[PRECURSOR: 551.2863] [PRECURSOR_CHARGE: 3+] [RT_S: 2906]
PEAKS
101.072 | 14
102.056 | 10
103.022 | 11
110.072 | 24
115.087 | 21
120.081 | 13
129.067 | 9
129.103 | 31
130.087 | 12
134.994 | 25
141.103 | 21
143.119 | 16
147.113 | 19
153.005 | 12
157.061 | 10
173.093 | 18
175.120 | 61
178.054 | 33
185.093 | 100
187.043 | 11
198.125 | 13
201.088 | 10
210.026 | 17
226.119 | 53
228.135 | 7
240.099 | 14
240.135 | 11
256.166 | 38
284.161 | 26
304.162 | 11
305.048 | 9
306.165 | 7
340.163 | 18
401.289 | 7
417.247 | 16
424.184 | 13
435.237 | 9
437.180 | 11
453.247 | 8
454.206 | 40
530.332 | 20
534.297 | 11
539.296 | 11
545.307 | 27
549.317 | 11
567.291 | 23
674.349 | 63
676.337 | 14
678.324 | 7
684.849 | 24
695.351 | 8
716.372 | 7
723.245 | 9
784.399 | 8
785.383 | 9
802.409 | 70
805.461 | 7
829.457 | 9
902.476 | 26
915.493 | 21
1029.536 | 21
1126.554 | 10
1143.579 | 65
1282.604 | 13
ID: (ac)-AAVPQNNLQEQLER
ID confidence: 99%
Mods: acetylation on the N-terminus
Precursor mass error: +2.7 ppm
Backbone bonds with an ion: 11 of 13
Protein: RecQ-like DNA helicase BLM (BLM, P54132)
Protein's organism: Homo sapiens
Order not fixed by the main ion series: A1-A2, P4-Q5
Annotation: b2 at 185.093; y6 at 802.409; y9 at 1143.579; y5 at 674.349; y1 at 175.120; int. PQ at 226.119; int. PQNN at 454.206; a3 at 256.166; y4 at 545.307; b3 at 284.161; y11(2+) at 684.849; int. PQNNL at 567.291; y8 at 1029.536; y7 at 915.493; int. PQN at 340.163; y3 at 417.247; y11-NH3(2+) at 676.337; Imm-Q at 101.072; int. PQ-CO at 198.125; y2 at 304.162; Imm-E at 102.056; y9-NH3 at 1126.554; y6-NH3 at 785.383; y6-H2O at 784.399; int. PQNNLQ at 695.351; int. NL at 228.135

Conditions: Organism(s): Homo sapiens. Conditions of this sample: strain: U2OS; material: cells; method: Q Exactive HF; fraction: F1. Digestion enzyme: trypsin. Fragmentation method: HCD.